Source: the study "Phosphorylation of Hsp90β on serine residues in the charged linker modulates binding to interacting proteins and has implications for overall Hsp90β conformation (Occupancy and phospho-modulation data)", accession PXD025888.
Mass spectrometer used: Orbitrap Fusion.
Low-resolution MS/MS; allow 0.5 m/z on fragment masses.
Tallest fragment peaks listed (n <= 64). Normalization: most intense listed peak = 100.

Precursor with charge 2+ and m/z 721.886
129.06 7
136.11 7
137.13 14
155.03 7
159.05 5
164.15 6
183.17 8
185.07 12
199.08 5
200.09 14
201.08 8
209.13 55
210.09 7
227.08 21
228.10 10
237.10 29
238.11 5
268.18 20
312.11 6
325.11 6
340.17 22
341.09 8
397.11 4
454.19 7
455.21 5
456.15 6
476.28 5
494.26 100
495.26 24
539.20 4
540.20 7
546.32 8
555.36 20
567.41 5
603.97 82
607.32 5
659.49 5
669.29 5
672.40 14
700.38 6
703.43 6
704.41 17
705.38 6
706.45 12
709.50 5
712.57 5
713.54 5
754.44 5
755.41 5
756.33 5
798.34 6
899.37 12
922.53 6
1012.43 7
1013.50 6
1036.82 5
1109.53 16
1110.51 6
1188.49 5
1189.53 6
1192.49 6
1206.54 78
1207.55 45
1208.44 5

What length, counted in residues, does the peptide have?
12 residues in total.

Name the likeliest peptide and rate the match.
HVPPLTEEQLNR[Label:13C(6)15N(4)]
Confidence in the match: 99%
Competing matches: none in contention

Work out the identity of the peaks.
y1 (185.07), a2 (209.13), b2 (237.10), y4 (540.20), y9^2+ (555.36), y10^2+ (603.97), y5 (669.29), b7-H2O (756.33), y6 (798.34), y7 (899.37), y8 (1012.43), y9 (1109.53), y9 iso1 (1110.51), y10-H2O (1188.49), y10-NH3 (1189.53), y10 (1206.54), y10 iso1 (1207.55)

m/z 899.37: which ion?
The peak at m/z 899.37 is assigned to y7, which represents the last 7 residues (TEEQLNR), charge 1+.